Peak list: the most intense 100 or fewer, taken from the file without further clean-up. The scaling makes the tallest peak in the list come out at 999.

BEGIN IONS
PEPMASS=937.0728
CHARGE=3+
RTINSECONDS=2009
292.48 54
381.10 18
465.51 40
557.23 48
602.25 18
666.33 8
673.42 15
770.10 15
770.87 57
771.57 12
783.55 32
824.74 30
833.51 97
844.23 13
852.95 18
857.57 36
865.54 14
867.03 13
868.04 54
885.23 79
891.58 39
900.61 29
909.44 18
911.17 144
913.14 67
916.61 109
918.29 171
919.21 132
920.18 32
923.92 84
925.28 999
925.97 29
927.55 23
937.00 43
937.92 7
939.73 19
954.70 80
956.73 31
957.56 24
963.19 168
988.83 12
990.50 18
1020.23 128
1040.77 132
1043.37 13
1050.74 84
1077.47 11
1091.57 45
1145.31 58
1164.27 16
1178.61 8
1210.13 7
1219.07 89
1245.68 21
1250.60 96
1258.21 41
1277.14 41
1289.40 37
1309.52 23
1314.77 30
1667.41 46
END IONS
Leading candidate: SGNNPSSSGTTSTGNNTTSTADPYAEYK, fairly confident
Modified residues: none; Molecular formula: C113H173N33O51; Bonds covered: 9 of 27; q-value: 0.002; Protein: Uncharacterized protein (SAMN02745229_02558, A0A1M5ZQ71); Taxon: Butyrivibrio fibrisolvens; Precursor neutral mass: 2808.197 Da
Fragment matches: 918.29 [b20-H2O 2+], 963.19 [b21 2+], 1020.23 [b22 2+], 833.51 [b18 2+], 1250.60 [b26 2+], 1219.07 [y24 2+], 885.23 [y7], 868.04 [b19-H2O 2+], 557.23 [b6], 927.55 [b20 2+], 1245.68 [y11], 1077.47 [b12]

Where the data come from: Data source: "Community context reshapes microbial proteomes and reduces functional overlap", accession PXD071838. Seven gut bacterial species were grown in YCFA medium with wheat straw fiber or fructose as single cultures, pairwise cultures and four-member consortia to test how community partners reshape each species' proteome. Cell pellets and culture supernatants were profiled by GeLC-MS/MS or fractionated shotgun proteomics. Digestion was done with trypsin. MS2 fragmentation method: CID. Fragment m/z values are accurate only to about 0.5.